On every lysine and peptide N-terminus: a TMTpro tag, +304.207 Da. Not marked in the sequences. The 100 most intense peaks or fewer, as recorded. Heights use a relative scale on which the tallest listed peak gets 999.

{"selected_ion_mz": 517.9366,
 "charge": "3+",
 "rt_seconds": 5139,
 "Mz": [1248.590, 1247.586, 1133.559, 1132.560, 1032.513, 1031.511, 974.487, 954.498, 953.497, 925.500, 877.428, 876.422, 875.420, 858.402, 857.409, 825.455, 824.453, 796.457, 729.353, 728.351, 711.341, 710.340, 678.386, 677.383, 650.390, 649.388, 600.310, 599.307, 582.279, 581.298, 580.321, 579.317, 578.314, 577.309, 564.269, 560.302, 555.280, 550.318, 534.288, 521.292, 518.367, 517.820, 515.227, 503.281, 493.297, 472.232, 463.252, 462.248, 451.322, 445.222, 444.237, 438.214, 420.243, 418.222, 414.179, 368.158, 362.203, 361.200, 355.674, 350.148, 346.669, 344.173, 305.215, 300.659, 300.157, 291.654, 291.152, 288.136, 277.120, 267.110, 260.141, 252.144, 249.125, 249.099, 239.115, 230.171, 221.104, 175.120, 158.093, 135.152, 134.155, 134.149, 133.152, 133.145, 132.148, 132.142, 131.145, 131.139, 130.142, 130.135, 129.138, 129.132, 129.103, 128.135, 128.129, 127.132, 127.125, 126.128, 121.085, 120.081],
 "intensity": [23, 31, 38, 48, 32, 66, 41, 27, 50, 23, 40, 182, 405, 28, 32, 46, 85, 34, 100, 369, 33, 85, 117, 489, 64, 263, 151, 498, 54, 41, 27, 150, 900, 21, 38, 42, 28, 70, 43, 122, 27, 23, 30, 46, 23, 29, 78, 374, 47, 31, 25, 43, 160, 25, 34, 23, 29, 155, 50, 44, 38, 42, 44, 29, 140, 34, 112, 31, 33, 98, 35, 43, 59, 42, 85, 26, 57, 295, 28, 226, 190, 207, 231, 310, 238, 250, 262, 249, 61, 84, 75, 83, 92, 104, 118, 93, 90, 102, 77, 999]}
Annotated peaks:
* 120.081 = imm F
* 578.314 = b3
* 599.307 = y4
* 677.383 = b4
* 875.420 = y6
* 462.248 = y3
* 728.351 = y5
* 133.145 = reporter
* 175.120 = y1
* 649.388 = a4
* 131.145 = reporter
* 132.142 = reporter
* 131.139 = reporter
* 132.148 = reporter
* 133.152 = reporter
* 135.152 = reporter
* 134.149 = reporter
* 134.155 = reporter
* 876.422 = y6 13C
* 420.243 = b1
* 361.200 = y2
* 600.310 = y4 13C
* 579.317 = b3 13C
* 300.157 = y4²⁺
* 521.292 = b2
* 128.129 = reporter
* 678.386 = b4 13C
* 291.152 = y4-H2O²⁺
* 128.135 = reporter
* 126.128 = reporter
* 729.353 = y5 13C
* 267.110 = internal-EH
* 127.132 = reporter
* 127.125 = reporter
* 239.115 = internal-HT
* 824.453 = b5
* 710.340 = y5-H2O
* 130.135 = reporter
* 129.132 = reporter
* 463.252 = y3 13C
* 121.085 = imm F 13C
* 129.138 = reporter
* 550.318 = a3
* 1031.511 = y8
* 650.390 = a4 13C
* 130.142 = reporter
* 249.125 = internal-FE-CO
* 221.104 = internal-HT-H2O
* 582.279 = y4-NH3
* 953.497 = b6
* 355.674 = y5-H2O²⁺
* 1132.560 = y9
* 503.281 = b2-H2O
* 825.455 = b5 13C
* 350.148 = internal-EHT-H2O
* 305.215 = whole tag
* 438.214 = y6²⁺
* 249.099 = internal-EH-H2O
* 560.302 = b3-H2O
* 344.173 = y2-NH3
* 974.487 = y7
* 581.298 = y4-H2O
* 877.428 = y6 13C2
* 1133.559 = y9 13C
* 260.141 = internal-TW-CO
* 414.179 = internal-FEH
* 291.654 = y4-H2O²⁺ 13C
* 796.457 = a5
* 277.120 = internal-FE
* 711.341 = y5-H2O 13C
* 857.409 = y6-H2O
* 1032.513 = y8 13C
* 445.222 = y3-NH3
* 288.136 = internal-TW
* 515.227 = internal-FEHT
* 300.659 = y4²⁺ 13C
* 362.203 = y2 13C
* 158.093 = y1-NH3
* 580.321 = b3 13C2
* 954.498 = b6 13C
* 444.237 = y3-H2O
* 493.297 = a2
* 925.500 = a6
* 368.158 = internal-EHT
Leading candidate: DTGVFEHTWR, probability 0.99
Mods: only the fixed ones; Precursor error: +5.0 ppm; Bond coverage: 9 of 9; Taxon: Mus musculus

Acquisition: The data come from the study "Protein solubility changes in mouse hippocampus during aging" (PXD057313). The origin of the sample is Mus musculus. The sample: run type: fraction series; material: hippocampus; fraction: 40. Protease used: trypsin. Recorded with HCD fragmentation (instrument: Orbitrap Exploris 480).